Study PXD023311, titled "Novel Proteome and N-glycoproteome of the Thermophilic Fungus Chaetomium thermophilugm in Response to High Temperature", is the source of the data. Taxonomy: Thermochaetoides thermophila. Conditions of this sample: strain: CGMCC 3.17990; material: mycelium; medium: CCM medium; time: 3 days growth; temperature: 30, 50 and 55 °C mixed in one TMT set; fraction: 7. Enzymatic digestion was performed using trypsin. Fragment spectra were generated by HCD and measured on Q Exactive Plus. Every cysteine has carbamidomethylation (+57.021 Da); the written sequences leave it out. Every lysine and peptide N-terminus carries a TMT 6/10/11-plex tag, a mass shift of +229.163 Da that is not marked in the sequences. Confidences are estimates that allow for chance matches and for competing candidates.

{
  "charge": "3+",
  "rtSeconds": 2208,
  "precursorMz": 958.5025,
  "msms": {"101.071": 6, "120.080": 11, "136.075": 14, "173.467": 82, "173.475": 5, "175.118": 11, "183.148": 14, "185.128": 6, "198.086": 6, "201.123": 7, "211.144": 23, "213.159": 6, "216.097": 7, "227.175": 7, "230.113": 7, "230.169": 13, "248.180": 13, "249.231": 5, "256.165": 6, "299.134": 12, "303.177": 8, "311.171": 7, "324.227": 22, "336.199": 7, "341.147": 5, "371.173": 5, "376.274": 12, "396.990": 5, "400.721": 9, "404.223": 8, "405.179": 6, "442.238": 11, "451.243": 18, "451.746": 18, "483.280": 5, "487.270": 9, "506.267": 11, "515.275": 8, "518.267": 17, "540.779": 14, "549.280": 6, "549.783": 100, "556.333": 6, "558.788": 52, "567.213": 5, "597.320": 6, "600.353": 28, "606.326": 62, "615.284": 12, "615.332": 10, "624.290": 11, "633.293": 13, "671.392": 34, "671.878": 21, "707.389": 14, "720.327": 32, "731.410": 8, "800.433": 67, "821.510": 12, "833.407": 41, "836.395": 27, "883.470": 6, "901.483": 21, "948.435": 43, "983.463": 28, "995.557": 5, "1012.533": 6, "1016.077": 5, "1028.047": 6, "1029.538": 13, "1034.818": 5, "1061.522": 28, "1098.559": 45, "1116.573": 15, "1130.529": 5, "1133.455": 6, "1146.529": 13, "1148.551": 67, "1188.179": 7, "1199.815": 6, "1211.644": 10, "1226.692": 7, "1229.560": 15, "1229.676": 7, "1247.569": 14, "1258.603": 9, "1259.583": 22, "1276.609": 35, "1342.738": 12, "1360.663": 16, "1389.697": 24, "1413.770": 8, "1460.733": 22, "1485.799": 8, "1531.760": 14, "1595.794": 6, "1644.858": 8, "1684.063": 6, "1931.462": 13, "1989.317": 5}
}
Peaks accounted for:
- b6, 800.433
- y10, 1148.551
- b9-H2O, 1098.559
- y8, 948.435
- y7, 833.407
- y11, 1276.609
- b5, 671.392
- y6, 720.327
- b4, 600.353
- y9, 1061.522
- y12, 1389.697
- y13, 1460.733
- y11-NH3, 1259.583
- b7, 901.483
- y4, 518.267
- b9, 1116.573
- y14, 1531.760
- y5, 633.293
- whole tag, 230.169
- b8, 1029.538
- b11, 1342.738
- y5-H2O, 615.284
- y1, 175.118
- b10-H2O, 1211.644
- y11-H2O, 1258.603
- b3, 487.270
- y3, 404.223
- b12, 1413.770
- y15, 1644.858
- y2, 303.177
- int(LL), 227.175
- int(TQ), 230.113
- int(SL), 201.123
- int(QS), 216.097
- int(QS-H2O), 198.086
- immonium Q, 101.071
- b7-H2O, 883.470
- int(AAL), 256.165
- int(AL), 185.128
- y10-H2O, 1130.529
Candidate peptides:
  DAALAETQSLLAALQSLDLSDNTQR - 0.99
Mods: only the fixed ones; Chemical formula: C118[13C]4H206N33[15N]O45; Calculated monoisotopic mass: 2872.4981 Da; Precursor error: -4.3 ppm; Explained intensity: 46%; From protein: O-methyltransferase-like protein (CTHT_0039970, G0S8Q5); Protein positions: 4-28; Organism: Chaetomium thermophilum; Observed mass: 2872.486 Da; Stretches of unproven order: D1-A3